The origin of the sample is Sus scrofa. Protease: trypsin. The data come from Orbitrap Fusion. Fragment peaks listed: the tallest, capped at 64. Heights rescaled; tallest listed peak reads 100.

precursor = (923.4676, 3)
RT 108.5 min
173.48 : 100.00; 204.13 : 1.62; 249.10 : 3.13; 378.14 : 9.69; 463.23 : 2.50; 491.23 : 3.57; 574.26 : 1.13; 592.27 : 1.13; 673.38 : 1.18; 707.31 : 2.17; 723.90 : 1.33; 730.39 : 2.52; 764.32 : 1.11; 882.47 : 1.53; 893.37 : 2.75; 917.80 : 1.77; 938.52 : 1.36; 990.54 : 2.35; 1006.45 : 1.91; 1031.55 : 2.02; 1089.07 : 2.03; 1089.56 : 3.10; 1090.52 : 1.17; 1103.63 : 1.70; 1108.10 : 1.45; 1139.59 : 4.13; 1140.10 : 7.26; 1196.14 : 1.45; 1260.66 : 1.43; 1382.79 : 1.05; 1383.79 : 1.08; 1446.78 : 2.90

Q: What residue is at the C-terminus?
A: K, that is, lysine.

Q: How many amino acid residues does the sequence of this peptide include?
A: The peptide is 25 residues long.

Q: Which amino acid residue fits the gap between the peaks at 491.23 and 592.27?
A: Difference 101.04, in line with threonine (T) (residue mass 101.05).

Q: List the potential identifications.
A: [Gln->pyro-Glu]-QHEITDGEITSKPM[Oxidation]VLFLGPWSVGK (high, 99%)

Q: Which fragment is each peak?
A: 204.13 -> y2 | 249.10 -> b2 | 378.14 -> b3 | 463.23 -> a4 | 491.23 -> b4 | 574.26 -> b5-H2O | 592.27 -> b5 | 673.38 -> y6 | 707.31 -> b6 | 723.90 -> y13++ | 730.39 -> y7 | 764.32 -> b7 | 893.37 -> b8 | 917.80 -> p-NH3+++ | 938.52 -> y17++ | 990.54 -> y9 | 1006.45 -> b9 | 1031.55 -> y19++ | 1089.07 -> y20++ | 1089.56 -> y20++ M+1 | 1103.63 -> y10 | 1139.59 -> y21++ | 1140.10 -> y21++ M+1 | 1196.14 -> y22++ | 1260.66 -> y23++ | 1382.79 -> y13-CH4SO | 1383.79 -> y13-CH4SO M+1 | 1446.78 -> y13

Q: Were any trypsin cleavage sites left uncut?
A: Zero.

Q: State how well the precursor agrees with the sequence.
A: Calculated m/z: 923.4703; error: -2.9 ppm.